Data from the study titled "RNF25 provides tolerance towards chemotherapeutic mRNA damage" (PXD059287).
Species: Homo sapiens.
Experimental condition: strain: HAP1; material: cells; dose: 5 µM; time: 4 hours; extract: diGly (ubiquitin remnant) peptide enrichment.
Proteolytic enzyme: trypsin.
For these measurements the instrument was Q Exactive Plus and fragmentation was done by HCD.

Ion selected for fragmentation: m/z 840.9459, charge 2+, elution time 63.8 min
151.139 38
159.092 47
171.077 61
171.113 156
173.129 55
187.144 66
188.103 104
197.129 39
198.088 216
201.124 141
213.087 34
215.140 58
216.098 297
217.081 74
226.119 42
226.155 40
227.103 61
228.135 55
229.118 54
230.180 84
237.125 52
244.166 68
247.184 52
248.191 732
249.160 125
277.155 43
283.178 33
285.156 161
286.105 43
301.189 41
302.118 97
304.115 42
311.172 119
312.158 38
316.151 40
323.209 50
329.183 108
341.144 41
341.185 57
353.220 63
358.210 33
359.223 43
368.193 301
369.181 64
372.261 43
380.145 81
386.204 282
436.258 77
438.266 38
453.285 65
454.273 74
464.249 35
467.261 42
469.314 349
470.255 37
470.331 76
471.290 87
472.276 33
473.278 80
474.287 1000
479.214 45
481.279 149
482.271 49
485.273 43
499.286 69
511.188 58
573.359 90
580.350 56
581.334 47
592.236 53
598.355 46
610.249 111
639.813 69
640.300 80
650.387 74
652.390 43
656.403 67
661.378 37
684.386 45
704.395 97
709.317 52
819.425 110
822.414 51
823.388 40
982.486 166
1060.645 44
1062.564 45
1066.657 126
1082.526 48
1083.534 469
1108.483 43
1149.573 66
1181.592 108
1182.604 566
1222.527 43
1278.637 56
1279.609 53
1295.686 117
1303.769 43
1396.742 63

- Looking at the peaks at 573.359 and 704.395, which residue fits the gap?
  Gap of 131.036 observed, consistent with residue mass 131.040 for methionine (M).

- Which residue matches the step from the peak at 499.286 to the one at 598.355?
  It works out to 99.069, which fits valine (V) (residue mass 99.068).

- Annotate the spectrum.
  151.139 is y1, 171.113 is b2, 173.129 is int VT-CO, 187.144 is int TL-CO, 188.103 is int NT-CO, 197.129 is int VP, 198.088 is int NT-H2O, 201.124 is int VT, 215.140 is int TL, 216.098 is int NT, 227.103 is int PE, 228.135 is int IN, 230.180 is y2-H2O, 248.191 is y2, 285.156 is b3, 311.172 is int INT-H2O, 329.183 is int INT, 358.210 is a4, 359.223 is y3-H2O, 368.193 is b4-H2O, 369.181 is b4-NH3, 380.145 is int TYD, 386.204 is b4, 471.290 is a5, 474.287 is y4, 479.214 is int VTYD, 481.279 is b5-H2O, 499.286 is b5, 511.188 is int TYDM, 573.359 is y5, 580.350 is b6-H2O, 581.334 is b6-NH3, 598.355 is b6, 704.395 is y6, 819.425 is y7, 982.486 is y8, 1083.534 is y9, 1182.604 is y10, 1295.686 is y11, 1396.742 is y12

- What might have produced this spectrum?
  * GINTLVTYDMVPEPK[+4.0251]: high, 99%

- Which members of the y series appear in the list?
  y1, y2, y4, y5, y6, y7, y8, y9, y10, y11 and y12.

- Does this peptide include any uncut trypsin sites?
  No missed sites.